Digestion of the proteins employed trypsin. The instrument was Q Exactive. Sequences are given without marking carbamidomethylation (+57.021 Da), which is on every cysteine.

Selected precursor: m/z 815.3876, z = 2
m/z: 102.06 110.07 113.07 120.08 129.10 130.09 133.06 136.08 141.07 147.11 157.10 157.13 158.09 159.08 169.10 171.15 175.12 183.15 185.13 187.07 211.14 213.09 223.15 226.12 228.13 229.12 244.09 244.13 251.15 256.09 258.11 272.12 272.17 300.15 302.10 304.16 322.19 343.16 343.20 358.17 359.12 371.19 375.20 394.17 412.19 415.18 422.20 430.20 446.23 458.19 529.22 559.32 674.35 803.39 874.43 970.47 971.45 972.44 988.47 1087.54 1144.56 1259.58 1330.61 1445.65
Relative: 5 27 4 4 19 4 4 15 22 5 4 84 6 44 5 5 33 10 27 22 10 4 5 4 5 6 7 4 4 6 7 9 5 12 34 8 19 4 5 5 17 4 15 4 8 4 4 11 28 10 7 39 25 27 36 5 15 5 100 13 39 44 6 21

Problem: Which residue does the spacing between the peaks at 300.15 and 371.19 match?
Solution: The two peaks differ by 71.04; this matches alanine (A), residue mass 71.04.

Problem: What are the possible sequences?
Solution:
1. ALN[Deamidated]ADGVNAEDIAAER: 99%

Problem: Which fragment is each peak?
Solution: 102.06 is immonium E, 129.10 is int. GV-CO, 157.10 is int. GV, 157.13 is a2, 158.09 is y1-NH3, 159.08 is int. N[Deamidated]A-CO, 175.12 is y1, 185.13 is b2, 187.07 is int. N[Deamidated]A, 229.12 is int. LN[Deamidated], 244.09 is int. ADG, 272.12 is int. DGV, 300.15 is b3, 302.10 is int. N[Deamidated]AD, 304.16 is y2, 343.16 is int. ADGV, 343.20 is a4, 358.17 is y3-NH3, 359.12 is int. N[Deamidated]ADG, 371.19 is b4, 375.20 is y3, 415.18 is int. LN[Deamidated]AD, 446.23 is y4, 559.32 is y5, 674.35 is y6, 803.39 is y7, 874.43 is y8, 971.45 is y9-NH3, 988.47 is y9, 1087.54 is y10, 1144.56 is y11, 1259.58 is y12, 1330.61 is y13, 1445.65 is y14

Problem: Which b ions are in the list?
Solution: b2, b3 and b4.

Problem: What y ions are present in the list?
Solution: y1, y2, y3, y4, y5, y6, y7, y8, y9, y10, y11, y12, y13 and y14.

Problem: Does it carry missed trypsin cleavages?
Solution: No, none.